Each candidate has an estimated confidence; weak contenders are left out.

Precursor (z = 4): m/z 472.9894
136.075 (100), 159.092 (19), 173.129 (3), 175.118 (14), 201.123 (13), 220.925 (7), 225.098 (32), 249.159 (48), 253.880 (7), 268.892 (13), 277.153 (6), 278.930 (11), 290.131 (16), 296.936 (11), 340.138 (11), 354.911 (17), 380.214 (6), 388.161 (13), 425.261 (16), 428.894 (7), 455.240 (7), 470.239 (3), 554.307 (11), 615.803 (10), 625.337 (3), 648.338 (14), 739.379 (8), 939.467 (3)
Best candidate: YLMWKDLAENAEHLR
Estimated probability: 99%
Formula: C85H129N23O24S; Calculated monoisotopic mass: 1887.9302 Da; Explained intensity: 57%; Bond coverage: 8 of 14; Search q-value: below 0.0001; Observed mass: 1887.928 Da
Annotation:
175.12,y(1)
425.26,y(3)
554.31,y(4)
625.34,y(5)
739.38,y(6)
939.47,y(8)
470.24,y(8)^2
648.34,y(11)^2
277.15,b(2)
249.16,a(2)
136.08,immonium Y
159.09,immonium W

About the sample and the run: organism=Pseudomonas putida KT2440. The protease used was trypsin. MS used: LTQ Orbitrap XL.